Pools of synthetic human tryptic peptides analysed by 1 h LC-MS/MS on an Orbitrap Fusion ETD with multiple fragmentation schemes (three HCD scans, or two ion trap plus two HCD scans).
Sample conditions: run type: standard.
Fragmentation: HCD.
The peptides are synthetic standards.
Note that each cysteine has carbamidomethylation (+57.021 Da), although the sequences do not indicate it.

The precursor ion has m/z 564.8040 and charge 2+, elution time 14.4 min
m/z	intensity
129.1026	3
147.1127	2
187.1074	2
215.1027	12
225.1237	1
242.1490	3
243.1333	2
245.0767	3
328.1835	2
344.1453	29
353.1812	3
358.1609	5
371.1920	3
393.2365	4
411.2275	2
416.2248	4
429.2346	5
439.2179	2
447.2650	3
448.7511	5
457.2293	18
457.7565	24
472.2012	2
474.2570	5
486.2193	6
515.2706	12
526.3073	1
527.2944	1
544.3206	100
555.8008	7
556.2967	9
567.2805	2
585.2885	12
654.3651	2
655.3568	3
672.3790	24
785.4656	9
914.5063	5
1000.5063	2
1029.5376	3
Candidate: VDELQPGSRK, 99%
Theoretical neutral mass: 1127.5935 Da
Error: -0.0 ppm
Explained intensity: 96%
Cleavages seen: 7 of 9
Order not shown by the fragments: G7-R9
Identified fragments:
129.1026	3	y_1-H2O
147.1127	2	y_1
187.1074	2	a_2
215.1027	12	b_2
225.1237	1	int EL-H2O
242.1490	3	int LQ
243.1333	2	int EL
245.0767	3	int DE
328.1835	2	y_6-NH3^2+
344.1453	29	b_3
353.1812	3	int ELQ-H2O
358.1609	5	int DEL
371.1920	3	int ELQ
393.2365	4	y_7^2+
411.2275	2	unknown
416.2248	4	unknown
429.2346	5	a_4
439.2179	2	b_4-H2O
447.2650	3	y_4
448.7511	5	y_8-H2O^2+
457.2293	18	b_4
457.7565	24	y_8^2+
472.2012	2	unknown
474.2570	5	unknown
486.2193	6	int DELQ
515.2706	12	y_9^2+
526.3073	1	y_5-H2O
527.2944	1	y_5-NH3
544.3206	100	y_5
555.8008	7	prec-H2O^2+
556.2967	9	prec-NH3^2+
567.2805	2	b_5-H2O
585.2885	12	b_5
654.3651	2	y_6-H2O
655.3568	3	y_6-NH3
672.3790	24	y_6
785.4656	9	y_7
914.5063	5	y_8
1000.5063	2	unknown
1029.5376	3	y_9